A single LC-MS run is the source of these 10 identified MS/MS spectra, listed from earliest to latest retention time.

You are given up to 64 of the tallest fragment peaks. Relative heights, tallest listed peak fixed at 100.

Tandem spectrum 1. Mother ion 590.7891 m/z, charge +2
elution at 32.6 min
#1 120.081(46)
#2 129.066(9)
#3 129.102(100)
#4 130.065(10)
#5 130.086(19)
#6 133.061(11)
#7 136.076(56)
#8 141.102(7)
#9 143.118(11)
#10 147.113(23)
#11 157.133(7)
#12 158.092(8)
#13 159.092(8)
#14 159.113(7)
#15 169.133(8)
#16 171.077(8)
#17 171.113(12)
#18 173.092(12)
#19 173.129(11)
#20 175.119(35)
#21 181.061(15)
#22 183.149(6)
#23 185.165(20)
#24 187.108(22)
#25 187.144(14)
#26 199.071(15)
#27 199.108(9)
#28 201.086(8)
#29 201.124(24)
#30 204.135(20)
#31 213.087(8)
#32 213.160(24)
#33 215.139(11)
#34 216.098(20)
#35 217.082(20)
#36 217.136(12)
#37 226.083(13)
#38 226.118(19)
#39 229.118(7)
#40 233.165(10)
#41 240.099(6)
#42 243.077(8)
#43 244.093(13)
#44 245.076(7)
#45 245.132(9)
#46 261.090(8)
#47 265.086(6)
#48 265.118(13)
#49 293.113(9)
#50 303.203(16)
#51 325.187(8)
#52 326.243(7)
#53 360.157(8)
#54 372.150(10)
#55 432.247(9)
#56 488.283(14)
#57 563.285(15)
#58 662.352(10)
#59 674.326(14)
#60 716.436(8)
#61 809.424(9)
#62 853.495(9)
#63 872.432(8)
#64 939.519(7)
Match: NEQFVMEVGK
Reliability: 99%
Peak assignments:
120.081 → imm. F
129.102 → y1-H2O
130.086 → y1-NH3
147.113 → y1
187.108 → y2-NH3
204.135 → y2
216.098 → a2
226.083 → b2-H2O
244.093 → b2
303.203 → y3
360.157 → int. VME
372.150 → b3
432.247 → y4
563.285 → y5
662.352 → y6
809.424 → y7

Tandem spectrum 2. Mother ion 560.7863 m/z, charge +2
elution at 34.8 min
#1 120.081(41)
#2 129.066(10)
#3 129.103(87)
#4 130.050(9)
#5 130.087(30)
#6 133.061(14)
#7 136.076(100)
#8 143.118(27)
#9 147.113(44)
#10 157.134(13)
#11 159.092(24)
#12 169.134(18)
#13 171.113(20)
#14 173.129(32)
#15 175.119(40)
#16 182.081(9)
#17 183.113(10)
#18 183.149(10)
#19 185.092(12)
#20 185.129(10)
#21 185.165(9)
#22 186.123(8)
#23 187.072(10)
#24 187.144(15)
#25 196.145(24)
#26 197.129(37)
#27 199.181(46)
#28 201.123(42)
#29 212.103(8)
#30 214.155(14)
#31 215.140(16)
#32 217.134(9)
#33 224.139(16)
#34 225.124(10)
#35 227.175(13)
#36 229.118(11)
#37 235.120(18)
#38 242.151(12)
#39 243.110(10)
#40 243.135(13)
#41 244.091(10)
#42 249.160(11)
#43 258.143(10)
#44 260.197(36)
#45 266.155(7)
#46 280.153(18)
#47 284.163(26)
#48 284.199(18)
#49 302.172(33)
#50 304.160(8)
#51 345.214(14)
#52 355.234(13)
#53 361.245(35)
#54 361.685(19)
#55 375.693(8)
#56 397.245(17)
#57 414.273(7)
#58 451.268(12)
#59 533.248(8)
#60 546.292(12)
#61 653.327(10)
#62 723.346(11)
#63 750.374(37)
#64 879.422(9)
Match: QLEPSDYLR
Reliability: 85%
Peak assignments:
136.076 → imm. Y
175.119 → y1
214.155 → a2
224.139 → b2-H2O
225.124 → b2-NH3
242.151 → b2
375.693 → y6^2
451.268 → y3
653.327 → y5
750.374 → y6
879.422 → y7

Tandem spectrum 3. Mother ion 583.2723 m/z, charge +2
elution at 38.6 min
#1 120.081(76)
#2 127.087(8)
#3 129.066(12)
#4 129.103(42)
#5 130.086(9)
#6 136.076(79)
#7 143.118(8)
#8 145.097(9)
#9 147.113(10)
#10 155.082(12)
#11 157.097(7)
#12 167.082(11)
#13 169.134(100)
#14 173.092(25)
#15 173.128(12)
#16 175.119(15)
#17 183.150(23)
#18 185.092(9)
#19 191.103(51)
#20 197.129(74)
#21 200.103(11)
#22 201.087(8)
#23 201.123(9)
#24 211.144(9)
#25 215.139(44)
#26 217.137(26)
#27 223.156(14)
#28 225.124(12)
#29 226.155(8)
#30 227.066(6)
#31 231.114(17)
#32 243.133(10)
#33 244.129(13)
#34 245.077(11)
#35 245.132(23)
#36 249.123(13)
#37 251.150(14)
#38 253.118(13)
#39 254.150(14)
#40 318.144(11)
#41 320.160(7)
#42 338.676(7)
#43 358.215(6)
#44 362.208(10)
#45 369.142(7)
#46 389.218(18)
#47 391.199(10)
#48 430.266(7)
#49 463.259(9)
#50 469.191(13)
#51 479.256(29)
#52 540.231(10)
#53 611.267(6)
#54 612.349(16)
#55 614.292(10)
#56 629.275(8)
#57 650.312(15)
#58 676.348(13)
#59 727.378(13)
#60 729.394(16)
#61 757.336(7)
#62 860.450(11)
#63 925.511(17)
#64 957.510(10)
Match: EIEDAAQFATA
Reliability: 85%
Peak assignments:
120.081 → imm. F
173.092 → y2-H2O
191.103 → y2
215.139 → a2
225.124 → b2-H2O
243.133 → b2
244.129 → y3-H2O
320.160 → int. FAT
391.199 → y4-H2O
469.191 → b4-H2O
540.231 → b5-H2O
611.267 → b6-H2O
629.275 → b6
757.336 → b7

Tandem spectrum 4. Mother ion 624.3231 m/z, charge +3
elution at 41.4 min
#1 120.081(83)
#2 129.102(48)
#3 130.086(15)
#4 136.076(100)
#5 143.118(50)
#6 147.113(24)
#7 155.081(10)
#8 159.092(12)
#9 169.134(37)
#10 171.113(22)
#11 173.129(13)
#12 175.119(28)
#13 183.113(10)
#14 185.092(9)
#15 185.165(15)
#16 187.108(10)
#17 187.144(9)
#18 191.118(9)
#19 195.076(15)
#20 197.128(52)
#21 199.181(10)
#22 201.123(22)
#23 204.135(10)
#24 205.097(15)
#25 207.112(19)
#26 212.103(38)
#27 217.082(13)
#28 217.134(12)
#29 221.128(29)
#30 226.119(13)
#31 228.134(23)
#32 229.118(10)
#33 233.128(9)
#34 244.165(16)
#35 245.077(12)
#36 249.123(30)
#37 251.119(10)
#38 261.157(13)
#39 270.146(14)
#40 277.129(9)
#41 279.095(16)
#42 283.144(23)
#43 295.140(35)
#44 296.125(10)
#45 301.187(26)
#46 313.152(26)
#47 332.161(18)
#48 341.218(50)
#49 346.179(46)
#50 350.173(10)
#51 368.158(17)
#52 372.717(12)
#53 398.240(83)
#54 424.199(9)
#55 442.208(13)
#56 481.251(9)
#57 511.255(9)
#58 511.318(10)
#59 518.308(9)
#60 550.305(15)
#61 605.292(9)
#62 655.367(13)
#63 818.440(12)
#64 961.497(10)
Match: YDVQVIDEQGNVLPPGK
Reliability: 90%
Peak assignments:
129.102 → y1-H2O
130.086 → y1-NH3
136.076 → imm. Y
147.113 → y1
187.108 → y2-NH3
204.135 → y2
279.095 → b2
301.187 → y3
341.218 → int. QVI
350.173 → a3
398.240 → y4
605.292 → b5

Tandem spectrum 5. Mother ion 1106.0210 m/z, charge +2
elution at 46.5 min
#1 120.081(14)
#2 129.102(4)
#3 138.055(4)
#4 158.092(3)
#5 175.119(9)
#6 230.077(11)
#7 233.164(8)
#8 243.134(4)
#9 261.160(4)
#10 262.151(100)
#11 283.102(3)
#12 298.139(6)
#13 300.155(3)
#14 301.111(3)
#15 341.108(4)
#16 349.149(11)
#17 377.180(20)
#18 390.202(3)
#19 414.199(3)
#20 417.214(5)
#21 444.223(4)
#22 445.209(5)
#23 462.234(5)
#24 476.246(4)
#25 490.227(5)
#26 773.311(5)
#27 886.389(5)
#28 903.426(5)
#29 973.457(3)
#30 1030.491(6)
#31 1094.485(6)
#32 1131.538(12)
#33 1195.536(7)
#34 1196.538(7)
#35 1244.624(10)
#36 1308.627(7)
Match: GGDFLEGNIITGAQM[+15.9949]SQVN[+0.9840]SR
Reliability: 90%
Peak assignments:
120.081 → imm. F
158.092 → y1-NH3
175.119 → y1
230.077 → b3
233.164 → int. FL-CO
243.134 → int. LE
261.160 → int. FL
262.151 → y2
300.155 → int. LEG
377.180 → y3
390.202 → int. FLE
414.199 → int. LEGN
462.234 → a5
476.246 → y4
490.227 → b5
773.311 → b8-NH3
886.389 → b9-NH3
903.426 → b9
1030.491 → y10-CH4SO
1094.485 → y10
1131.538 → y11-CH4SO
1195.536 → y11
1196.538 → y11+i
1244.624 → y12-CH4SO
1308.627 → y12

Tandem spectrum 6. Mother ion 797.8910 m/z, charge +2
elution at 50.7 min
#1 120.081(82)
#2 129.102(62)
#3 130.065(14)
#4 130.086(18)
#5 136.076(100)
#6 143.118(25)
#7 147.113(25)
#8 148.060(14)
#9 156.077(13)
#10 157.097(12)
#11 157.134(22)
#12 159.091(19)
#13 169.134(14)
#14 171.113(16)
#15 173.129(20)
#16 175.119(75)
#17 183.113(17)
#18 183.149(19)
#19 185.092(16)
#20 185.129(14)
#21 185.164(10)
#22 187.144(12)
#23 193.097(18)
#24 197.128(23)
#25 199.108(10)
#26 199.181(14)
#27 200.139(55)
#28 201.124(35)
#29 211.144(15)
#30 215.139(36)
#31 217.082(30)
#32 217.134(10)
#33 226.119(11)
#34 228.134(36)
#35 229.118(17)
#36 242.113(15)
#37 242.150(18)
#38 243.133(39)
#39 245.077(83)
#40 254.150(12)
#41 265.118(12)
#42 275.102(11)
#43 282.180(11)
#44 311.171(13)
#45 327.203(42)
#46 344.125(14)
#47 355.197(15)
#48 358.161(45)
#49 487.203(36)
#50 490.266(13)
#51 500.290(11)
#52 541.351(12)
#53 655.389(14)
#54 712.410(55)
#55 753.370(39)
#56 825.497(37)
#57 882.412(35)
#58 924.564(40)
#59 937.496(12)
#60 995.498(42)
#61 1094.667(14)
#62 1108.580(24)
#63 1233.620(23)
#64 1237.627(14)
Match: DELEIIEGMKFDR
Reliability: 99%
Peak assignments:
120.081 → imm. F
175.119 → y1
217.082 → a2
245.077 → b2
358.161 → b3
487.203 → b4
753.370 → y6
882.412 → y7
995.498 → y8
1108.580 → y9
1237.627 → y10

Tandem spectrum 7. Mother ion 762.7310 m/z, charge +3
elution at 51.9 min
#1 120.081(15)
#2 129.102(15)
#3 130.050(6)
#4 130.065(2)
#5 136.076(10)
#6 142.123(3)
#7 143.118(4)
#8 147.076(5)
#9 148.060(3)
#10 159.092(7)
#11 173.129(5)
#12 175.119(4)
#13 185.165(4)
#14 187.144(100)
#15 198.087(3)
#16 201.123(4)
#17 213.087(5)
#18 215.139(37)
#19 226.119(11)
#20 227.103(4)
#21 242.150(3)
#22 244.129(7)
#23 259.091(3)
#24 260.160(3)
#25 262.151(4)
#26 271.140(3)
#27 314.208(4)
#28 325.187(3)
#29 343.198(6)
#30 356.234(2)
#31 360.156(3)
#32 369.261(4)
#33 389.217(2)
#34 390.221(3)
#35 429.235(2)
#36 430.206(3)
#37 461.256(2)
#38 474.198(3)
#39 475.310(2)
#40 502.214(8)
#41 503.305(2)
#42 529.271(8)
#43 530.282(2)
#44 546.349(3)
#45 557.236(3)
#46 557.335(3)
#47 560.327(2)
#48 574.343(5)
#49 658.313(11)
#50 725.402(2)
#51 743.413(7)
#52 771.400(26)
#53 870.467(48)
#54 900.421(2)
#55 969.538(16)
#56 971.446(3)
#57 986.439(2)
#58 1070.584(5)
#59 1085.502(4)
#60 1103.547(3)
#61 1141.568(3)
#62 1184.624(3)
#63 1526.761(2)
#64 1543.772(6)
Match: TLVDKWPDFNTVVIRPQEE
Reliability: 99%
Peak assignments:
120.081 → imm. F
130.050 → y1-H2O
148.060 → y1
159.092 → imm. W
173.129 → int. TV-CO
187.144 → a2
201.123 → int. TV
213.087 → int. PD
215.139 → b2
226.119 → int. PQ
244.129 → int. DK
259.091 → y2-H2O
314.208 → b3
343.198 → int. VDK
360.156 → int. PDF
369.261 → int. VIR
429.235 → b4
430.206 → int. DKW
474.198 → int. PDFN
502.214 → y4
557.335 → b5
658.313 → y5
725.402 → b6-H2O
743.413 → b6
771.400 → y6
870.467 → y7
969.538 → y8
1070.584 → y9
1184.624 → y10
1526.761 → y13-NH3
1543.772 → y13

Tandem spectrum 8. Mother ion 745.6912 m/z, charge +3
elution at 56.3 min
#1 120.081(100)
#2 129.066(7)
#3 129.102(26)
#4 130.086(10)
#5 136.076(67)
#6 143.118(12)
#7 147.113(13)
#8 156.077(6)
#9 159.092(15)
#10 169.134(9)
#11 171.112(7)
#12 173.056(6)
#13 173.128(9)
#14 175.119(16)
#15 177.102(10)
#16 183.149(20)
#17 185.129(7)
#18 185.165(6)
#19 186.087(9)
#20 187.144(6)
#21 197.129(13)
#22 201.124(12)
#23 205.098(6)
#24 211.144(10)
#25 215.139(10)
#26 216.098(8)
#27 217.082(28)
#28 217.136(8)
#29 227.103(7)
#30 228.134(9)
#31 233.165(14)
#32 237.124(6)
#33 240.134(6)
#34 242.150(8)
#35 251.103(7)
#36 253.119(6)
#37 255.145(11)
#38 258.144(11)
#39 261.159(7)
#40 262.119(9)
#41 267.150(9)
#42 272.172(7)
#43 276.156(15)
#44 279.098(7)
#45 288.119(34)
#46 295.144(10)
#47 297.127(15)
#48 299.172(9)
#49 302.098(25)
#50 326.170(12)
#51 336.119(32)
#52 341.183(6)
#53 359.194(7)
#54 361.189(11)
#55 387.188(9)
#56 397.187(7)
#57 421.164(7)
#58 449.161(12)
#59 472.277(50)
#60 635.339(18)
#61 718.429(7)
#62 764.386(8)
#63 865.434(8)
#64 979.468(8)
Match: TDAVQIFGGYGFNTEYPVEK
Reliability: 99%
Peak assignments:
120.081 → imm. F
129.102 → y1-H2O
130.086 → y1-NH3
136.076 → imm. Y
143.118 → int. AV-CO
147.113 → y1
169.134 → int. PV-CO
171.112 → int. AV
177.102 → int. FG-CO
197.129 → int. PV
205.098 → int. FG
216.098 → int. NT
217.082 → b2
228.134 → int. VQ
233.165 → int. IF-CO
242.150 → int. QI
258.144 → y2-H2O
261.159 → int. IF
262.119 → int. FN
276.156 → y2
288.119 → b3
299.172 → int. AVQ
326.170 → int. PVE
359.194 → a4
387.188 → b4
472.277 → y4
635.339 → y5
764.386 → y6
865.434 → y7
979.468 → y8

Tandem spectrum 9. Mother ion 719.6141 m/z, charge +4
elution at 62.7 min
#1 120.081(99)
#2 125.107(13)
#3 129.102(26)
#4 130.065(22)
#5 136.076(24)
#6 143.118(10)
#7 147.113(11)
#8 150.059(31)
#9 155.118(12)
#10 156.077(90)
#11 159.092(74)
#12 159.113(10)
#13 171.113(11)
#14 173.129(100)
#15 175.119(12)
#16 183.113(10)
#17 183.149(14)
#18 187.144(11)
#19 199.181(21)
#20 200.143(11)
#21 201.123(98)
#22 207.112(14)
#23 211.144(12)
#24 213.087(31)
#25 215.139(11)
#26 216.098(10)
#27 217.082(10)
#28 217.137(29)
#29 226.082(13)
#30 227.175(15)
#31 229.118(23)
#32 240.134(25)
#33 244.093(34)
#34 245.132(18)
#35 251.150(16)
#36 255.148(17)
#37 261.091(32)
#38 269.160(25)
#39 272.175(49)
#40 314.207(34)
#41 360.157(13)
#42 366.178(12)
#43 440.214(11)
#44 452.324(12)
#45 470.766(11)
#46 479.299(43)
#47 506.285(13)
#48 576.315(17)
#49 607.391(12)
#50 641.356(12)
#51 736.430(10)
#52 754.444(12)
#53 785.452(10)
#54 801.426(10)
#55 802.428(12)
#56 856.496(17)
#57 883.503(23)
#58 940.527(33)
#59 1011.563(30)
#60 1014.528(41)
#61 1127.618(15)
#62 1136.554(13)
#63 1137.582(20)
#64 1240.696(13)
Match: LSGDWNPLHIDPDFASVAGFEKPILH
Reliability: 90%
Peak assignments:
120.081 → imm. F
143.118 → int. VA-CO
156.077 → y1
159.092 → imm. W
171.113 → int. VA
173.129 → a2
183.113 → b2-H2O
183.149 → int. PL-CO
199.181 → int. IL-CO
201.123 → b2
211.144 → int. PL
213.087 → int. DP
227.175 → int. IL
229.118 → int. ID
240.134 → b3-H2O
251.150 → y2-H2O
269.160 → y2
360.157 → int. PDF
366.178 → int. HID
452.324 → int. KPIL
470.766 → y8^2
479.299 → y4
506.285 → y9^2
576.315 → int. PLHID
607.391 → y5
736.430 → y6
883.503 → y7
940.527 → y8
1011.563 → y9

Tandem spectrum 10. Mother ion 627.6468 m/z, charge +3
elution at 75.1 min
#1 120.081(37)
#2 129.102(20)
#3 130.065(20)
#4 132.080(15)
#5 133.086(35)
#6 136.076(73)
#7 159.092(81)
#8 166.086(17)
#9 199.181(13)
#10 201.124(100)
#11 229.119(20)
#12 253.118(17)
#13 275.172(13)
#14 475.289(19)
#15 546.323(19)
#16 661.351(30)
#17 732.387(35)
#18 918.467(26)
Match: DLETDLLYWADASLQK
Reliability: 90%
Peak assignments:
129.102 → y1-H2O
136.076 → imm. Y
159.092 → imm. W
201.124 → a2
229.119 → b2
275.172 → y2
475.289 → y4
546.323 → y5
661.351 → y6
732.387 → y7
918.467 → y8

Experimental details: Sample organism: Mus musculus. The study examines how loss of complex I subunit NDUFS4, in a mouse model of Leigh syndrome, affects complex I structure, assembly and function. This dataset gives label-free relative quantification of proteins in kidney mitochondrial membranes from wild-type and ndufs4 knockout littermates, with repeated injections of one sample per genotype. Kidney mitochondrial membranes (20 µg) digested with trypsin in 0.5% deoxycholate for 48 h; deoxycholate removed by ethyl acetate extraction; nano C18 reverse-phase LC, 84 min gradient; Q Exactive Plus, HCD top-10 DDA, label-free. The protease here was trypsin. Fragmentation method: HCD.